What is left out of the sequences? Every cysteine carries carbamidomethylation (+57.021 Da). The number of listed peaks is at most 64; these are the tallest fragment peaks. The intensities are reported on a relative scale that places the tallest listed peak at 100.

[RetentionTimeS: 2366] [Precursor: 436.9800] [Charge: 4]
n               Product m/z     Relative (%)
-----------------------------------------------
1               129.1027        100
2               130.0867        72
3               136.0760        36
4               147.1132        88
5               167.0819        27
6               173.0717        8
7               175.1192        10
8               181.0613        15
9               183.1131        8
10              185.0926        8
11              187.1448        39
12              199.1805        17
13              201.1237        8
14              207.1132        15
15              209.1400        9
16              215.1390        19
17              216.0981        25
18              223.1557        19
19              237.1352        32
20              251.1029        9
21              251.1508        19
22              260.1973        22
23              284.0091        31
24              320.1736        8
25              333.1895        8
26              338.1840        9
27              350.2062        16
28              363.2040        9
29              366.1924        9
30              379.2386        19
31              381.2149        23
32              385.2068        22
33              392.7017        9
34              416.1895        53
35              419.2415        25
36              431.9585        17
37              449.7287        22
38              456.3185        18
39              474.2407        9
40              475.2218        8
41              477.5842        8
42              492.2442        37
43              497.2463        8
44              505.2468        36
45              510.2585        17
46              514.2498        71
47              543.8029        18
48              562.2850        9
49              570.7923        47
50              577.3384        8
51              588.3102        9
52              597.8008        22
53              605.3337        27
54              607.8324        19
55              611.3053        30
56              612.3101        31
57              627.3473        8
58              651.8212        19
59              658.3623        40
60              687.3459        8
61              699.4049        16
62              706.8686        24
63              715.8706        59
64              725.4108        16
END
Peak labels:
ion	m/z
y1 +K	147.1132
y6^2+	385.2068
y7^2+ +E	449.7287
y8^2+ +E	514.2498
y9^2+ +L	570.7923
b3 +KYA	363.2040
b4 +E	492.2442
b5 +L	605.3337
y1-H2O	129.1027
y1-NH3	130.0867
y8-H2O^2+	505.2468
y9-NH3^2+	562.2850
b4-H2O	474.2407
b4-NH3	475.2218
b5-NH3	588.3102
a5	577.3384
imm(Y)	136.0760
Likeliest peptide: KYAELLEEHRNSQK, probability 0.99
Mods: none
Theoretical neutral mass: 1743.8904 Da
Matched intensity: 40%
Cleavages seen: 7 of 13
Protein match: Alpha-taxilin (Txlna, Q6PAM1)
Neutral mass: 1743.891 Da
Order not fixed by the main ion series: K1-A3, H9-Q13

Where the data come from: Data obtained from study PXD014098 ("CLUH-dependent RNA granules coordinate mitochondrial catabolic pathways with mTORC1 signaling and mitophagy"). This one is from Mus musculus. Sample conditions: material: primary hepatocytes; genotype: liver-specific Cluh knockout. Proteins were cut into peptides with trypsin. Instrument: Q Exactive (fragmentation by HCD).